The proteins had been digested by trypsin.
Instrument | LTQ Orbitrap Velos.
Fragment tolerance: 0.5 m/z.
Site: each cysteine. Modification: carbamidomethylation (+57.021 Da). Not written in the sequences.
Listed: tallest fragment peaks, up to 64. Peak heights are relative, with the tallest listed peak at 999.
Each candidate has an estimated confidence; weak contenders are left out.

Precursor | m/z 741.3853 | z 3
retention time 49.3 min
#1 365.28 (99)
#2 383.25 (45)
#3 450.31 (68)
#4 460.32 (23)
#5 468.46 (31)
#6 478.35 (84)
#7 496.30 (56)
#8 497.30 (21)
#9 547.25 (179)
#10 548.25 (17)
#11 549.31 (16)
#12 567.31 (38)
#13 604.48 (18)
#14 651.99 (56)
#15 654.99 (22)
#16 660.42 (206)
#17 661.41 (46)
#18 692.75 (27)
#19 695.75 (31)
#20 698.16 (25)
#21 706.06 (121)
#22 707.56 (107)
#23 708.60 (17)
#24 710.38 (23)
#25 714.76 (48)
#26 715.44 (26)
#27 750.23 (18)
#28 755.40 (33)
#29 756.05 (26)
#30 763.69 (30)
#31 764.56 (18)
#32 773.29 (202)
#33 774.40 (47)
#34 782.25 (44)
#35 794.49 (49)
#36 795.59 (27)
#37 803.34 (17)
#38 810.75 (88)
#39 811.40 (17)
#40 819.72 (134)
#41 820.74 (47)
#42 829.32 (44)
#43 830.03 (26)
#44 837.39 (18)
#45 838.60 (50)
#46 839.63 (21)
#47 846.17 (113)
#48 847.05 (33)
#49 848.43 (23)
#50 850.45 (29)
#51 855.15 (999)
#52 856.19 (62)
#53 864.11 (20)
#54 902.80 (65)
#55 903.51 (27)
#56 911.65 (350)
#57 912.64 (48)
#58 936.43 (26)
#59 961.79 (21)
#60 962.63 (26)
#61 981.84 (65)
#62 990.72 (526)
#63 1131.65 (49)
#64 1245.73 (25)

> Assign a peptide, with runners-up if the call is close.
ELGTIAQVHAENGELISQNAK (confidence 99%)

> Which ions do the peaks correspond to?
b4-H2O: 383.25
y4: 460.32
b5-H2O: 496.30
b5-H2O 13C: 497.30
y5: 547.25
y5 13C: 548.25
b6-H2O: 567.31
y6: 660.42
y6 13C: 661.41
y13^2+: 706.06
y7 or b15-H2O^2+: 773.29
b8-H2O: 794.49
b8-H2O 13C: 795.59
y15-H2O^2+ or y15-NH3^2+: 810.75
y15^2+: 819.72
b16^2+: 838.60
y16-H2O^2+: 846.17
y16^2+: 855.15
y17^2+: 911.65
y19^2+: 990.72

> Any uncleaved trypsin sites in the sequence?
No missed cleavages.